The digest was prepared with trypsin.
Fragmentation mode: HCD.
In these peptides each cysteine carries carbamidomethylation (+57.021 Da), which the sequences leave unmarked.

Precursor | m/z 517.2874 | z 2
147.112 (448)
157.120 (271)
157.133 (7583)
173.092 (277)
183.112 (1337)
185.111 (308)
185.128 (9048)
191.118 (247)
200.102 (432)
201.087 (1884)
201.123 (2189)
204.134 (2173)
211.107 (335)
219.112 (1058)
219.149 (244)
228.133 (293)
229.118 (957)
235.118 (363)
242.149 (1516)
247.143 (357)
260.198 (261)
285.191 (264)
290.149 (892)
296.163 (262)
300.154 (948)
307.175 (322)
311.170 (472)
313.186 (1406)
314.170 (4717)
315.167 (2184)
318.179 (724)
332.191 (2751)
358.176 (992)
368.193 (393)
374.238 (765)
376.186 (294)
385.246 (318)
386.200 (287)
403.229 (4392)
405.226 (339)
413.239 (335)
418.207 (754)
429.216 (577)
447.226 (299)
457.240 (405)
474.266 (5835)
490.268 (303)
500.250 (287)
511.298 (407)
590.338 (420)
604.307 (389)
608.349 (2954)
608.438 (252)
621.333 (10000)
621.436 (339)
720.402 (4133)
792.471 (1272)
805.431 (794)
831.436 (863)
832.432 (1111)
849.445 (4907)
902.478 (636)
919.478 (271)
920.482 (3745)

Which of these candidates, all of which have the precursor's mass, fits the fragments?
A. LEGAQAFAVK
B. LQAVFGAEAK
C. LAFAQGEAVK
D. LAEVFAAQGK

The answer is D, LAEVFAAQGK. Ion types: b and y; matched: 4 for A, 4 for B, 6 for C and 13 for D.

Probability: 0.99
Explained peaks: 147.112 y1, 204.134 y2, 332.191 y3, 403.229 y4, 474.266 y5, 621.333 y6, 311.170 y6²⁺, 720.402 y7, 849.445 y8, 920.482 y9, 185.128 b2, 314.170 b3, 413.239 b4, 315.167 y3-NH3, 386.200 y4-NH3, 457.240 y5-NH3, 604.307 y6-NH3, 831.436 y8-H2O, 902.478 y9-H2O, 296.163 b3-H2O, 157.133 a2, 385.246 a4, 173.092 internal AE-CO, 191.118 internal FA-CO, 200.102 internal AQ, 201.087 internal AE, 201.123 internal EV-CO, 211.107 internal EV-H2O, 219.112 internal FA, 219.149 internal VF-CO, 229.118 internal EV, 247.143 internal VF, 290.149 internal FAA, 300.154 internal AEV, 318.179 internal VFA, 358.176 internal EVF-H2O, 376.186 internal EVF, 418.207 internal FAAQ
Looks chimeric with: GAIALPHGLGK, 2+, precursor 517.31. Ions: 242.149 b3, 313.186 b4, 374.238 y4, 511.298 y5, 608.349 y6, 792.471 y8